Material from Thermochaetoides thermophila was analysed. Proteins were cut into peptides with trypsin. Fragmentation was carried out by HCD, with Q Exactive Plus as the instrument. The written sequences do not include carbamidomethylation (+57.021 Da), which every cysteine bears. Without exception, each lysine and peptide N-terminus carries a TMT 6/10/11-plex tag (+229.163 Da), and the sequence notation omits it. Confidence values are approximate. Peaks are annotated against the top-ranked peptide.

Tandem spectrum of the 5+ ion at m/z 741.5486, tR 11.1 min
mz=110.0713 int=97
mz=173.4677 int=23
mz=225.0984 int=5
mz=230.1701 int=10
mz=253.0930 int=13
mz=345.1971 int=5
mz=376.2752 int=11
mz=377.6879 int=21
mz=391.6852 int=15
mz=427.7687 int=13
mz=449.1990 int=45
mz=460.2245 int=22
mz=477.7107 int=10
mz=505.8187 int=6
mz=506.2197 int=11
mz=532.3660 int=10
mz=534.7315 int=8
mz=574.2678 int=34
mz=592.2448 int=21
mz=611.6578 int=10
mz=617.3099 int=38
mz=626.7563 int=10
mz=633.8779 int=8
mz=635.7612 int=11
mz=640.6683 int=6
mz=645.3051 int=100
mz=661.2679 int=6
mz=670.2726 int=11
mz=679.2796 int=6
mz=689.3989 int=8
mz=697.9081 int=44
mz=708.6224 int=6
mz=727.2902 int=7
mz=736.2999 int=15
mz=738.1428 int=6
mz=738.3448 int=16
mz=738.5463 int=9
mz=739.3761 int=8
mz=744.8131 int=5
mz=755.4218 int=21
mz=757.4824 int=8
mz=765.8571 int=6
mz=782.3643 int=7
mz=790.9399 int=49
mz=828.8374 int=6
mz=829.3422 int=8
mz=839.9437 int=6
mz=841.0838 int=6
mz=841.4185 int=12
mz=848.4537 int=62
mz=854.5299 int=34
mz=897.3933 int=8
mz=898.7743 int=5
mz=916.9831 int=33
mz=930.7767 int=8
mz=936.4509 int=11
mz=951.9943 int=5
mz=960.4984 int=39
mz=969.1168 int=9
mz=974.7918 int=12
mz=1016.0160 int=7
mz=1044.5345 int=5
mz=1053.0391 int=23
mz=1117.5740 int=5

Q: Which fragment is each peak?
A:
376.2752 y1 +K
532.3660 y3 +GV
757.4824 y5 +PQ
854.5299 y6 +P
427.7687 y6(2+)
505.8187 y7(2+) +R
633.8779 y9(2+) +QQ
697.9081 y10(2+) +Q
755.4218 y11(2+) +D
790.9399 y12(2+) +A
848.4537 y13(2+) +D
916.9831 y14(2+) +H
611.6578 y14(3+)
960.4984 y15(2+) +S
640.6683 y15(3+)
1053.0391 y17(2+) +GQ
841.0838 y21(3+)
936.4509 y25(3+)
974.7918 y26(3+) +D
345.1971 b1 +D
460.2245 b2 +D
574.2678 b3 +N
645.3051 b4 +A
782.3643 b5 +H
391.6852 b5(2+)
897.3933 b6 +D
449.1990 b6(2+)
477.7107 b7(2+) +G
506.2197 b8(2+) +G
534.7315 b9(2+) +G
592.2448 b10(2+) +D
635.7612 b11(2+) +S
679.2796 b12(2+) +S
736.2999 b13(2+) +N
828.8374 b15(2+) +QG
670.2726 b18(3+) +QSH
708.6224 b19(3+) +D
689.3989 y10-17(2+)
839.9437 y13-17(2+)
951.9943 y15-17(2+)
1016.0160 y16-17(2+)
1044.5345 y17-17(2+)
626.7563 b11-18(2+)
727.2902 b13-18(2+)
617.3099 a4
738.1428 p-17(5+)
225.0984 SH internal
253.0930 HD internal
110.0713 H immonium
230.1701 cleaved tag
738.3448 p-17(5+) 13C
738.5463 p-17(5+) 13C2
829.3422 b15(2+) 13C
841.4185 y21(3+) 13C

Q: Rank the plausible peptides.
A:
1) DDNAHDGGGDSSNQGQSHDADQQQRPPQGVK - 0.99